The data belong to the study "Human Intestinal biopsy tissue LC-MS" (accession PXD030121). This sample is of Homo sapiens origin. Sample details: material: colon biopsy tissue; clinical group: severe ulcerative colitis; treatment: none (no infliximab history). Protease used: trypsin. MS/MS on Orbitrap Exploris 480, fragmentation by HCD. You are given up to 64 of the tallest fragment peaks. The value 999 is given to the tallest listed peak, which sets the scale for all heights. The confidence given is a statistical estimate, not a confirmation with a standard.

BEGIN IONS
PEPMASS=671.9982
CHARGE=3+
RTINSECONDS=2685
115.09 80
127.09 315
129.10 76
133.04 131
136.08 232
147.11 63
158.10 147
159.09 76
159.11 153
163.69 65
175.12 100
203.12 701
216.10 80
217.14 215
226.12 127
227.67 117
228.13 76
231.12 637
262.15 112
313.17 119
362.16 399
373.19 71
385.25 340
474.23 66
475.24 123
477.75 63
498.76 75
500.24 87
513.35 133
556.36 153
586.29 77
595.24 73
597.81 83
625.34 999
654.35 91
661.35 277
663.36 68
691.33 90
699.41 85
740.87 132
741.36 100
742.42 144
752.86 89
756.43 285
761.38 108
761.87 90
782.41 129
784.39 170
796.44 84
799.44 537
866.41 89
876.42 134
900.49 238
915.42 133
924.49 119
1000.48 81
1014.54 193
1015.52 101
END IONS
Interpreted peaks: 175.12 = y1 +R, 385.25 = y3 +PL, 556.36 = y4 +K[Carbamyl], 742.42 = y6 +AD, 799.44 = y7 +G, 900.49 = y8 +T, 1014.54 = y9 +N, 231.12 = b2 +MV, 362.16 = b3 +M, 475.24 = b4 +I, 1000.48 = b9, 654.35 = y5-NH3, 782.41 = y7-NH3, 498.76 = y9-H2O 2+, 761.38 = y14-H2O 2+, 761.87 = y14-NH3 2+, 203.12 = a2, 216.10 = internal-NT, 226.12 = internal-PQ, 373.19 = internal-MIQ
Proposed peptides:
* MVMIQDGPQNTGADK[Carbamyl]PLR (90%)
Calculated mass: 2012.9772 Da
Mass error: -2.2 ppm
Backbone bonds with an ion: 10 of 17
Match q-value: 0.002
Protein's organism: Homo sapiens
Neutral mass: 2012.973 Da
Order not fixed by the main ion series: M1-V2, Q5-Q9, A13-D14, P16-L17